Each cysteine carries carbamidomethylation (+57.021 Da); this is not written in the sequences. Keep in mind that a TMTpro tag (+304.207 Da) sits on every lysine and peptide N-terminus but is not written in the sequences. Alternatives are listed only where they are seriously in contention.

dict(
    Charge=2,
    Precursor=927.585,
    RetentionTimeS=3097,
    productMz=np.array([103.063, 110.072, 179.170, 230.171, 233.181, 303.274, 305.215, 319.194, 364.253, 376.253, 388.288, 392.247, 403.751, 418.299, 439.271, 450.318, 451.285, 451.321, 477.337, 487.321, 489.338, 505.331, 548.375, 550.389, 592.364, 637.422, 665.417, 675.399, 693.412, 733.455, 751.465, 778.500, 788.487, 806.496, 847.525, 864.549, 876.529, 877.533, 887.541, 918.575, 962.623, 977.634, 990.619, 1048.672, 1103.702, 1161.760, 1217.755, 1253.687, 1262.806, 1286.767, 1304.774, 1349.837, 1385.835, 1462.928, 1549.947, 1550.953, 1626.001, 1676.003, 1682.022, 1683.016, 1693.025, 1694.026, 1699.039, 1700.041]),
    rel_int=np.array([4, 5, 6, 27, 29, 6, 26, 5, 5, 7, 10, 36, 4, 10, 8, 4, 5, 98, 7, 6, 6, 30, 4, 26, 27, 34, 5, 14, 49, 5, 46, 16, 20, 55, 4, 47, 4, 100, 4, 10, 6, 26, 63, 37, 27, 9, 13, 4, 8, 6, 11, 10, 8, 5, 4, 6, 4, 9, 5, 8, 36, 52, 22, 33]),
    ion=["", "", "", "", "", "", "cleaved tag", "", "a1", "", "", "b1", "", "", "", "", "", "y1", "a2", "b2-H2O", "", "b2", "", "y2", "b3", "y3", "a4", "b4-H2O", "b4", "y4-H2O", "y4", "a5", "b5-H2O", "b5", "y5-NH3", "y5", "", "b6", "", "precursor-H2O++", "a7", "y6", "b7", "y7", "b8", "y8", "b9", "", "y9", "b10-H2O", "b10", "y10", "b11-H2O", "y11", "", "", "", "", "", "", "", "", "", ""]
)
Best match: SLSTIAILNSVK (prob. 99%)
Modified residues: only the fixed ones | Formula: C71[13C]14H150N16[15N]4O24 | Monoisotopic mass: 1853.1483 Da | Protein: Condensin-2 complex subunit D3 (NCAPD3, P42695) | Residues: 1348-1359 | Protein's organism: Homo sapiens | Measured neutral mass: 1853.155 Da | Termini: one end was not made by the enzyme

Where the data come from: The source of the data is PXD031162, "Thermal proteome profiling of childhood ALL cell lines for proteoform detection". Sample origin: Homo sapiens. Recorded for this sample: material: cells; health: childhood B cell precursor acute lymphoblastic leukemia; extract: soluble protein after heat treatment; fraction: 57. Cleaved with trypsin. Instrument = Q Exactive HF; fragmentation = HCD.